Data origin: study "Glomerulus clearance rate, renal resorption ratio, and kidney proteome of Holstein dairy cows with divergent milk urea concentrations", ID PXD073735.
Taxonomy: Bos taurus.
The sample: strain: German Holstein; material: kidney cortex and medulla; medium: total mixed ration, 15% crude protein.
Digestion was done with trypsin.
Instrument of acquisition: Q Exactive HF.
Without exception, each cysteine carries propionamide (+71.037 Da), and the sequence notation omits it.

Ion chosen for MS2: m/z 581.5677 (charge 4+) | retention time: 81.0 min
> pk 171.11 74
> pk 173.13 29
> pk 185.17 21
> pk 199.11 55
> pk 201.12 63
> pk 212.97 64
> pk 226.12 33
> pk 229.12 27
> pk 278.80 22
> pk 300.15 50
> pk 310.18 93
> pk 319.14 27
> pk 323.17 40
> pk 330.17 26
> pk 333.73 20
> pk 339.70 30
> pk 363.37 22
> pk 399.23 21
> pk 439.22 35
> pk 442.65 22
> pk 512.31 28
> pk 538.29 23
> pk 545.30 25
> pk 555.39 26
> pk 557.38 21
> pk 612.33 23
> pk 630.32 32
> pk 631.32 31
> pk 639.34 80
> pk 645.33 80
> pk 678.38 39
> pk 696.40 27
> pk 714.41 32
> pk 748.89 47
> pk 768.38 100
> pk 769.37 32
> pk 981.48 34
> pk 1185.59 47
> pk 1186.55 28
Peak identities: 310.18 [y2]; 439.22 [y3]; 538.29 [y4]; 639.34 [y5]; 768.38 [y6]; 981.48 [y8]; 1185.59 [y10]; 748.89 [y13^2+]; 171.11 [b2]; 300.15 [b3]; 512.31 [b5]; 714.41 [b7]; 696.40 [b7-18]; 173.13 [internal VT-28]; 199.11 [internal PT]; 201.12 [internal VT]; 229.12 [internal VE]; 319.14 [internal GFN]; 330.17 [internal VET]; 630.32 [internal PTIGFN]
Best candidate: LGEIVTTIPTIGFNVETVEYK
Est. probability: 99%
Mods: none
Share of listed intensity explained: 61%
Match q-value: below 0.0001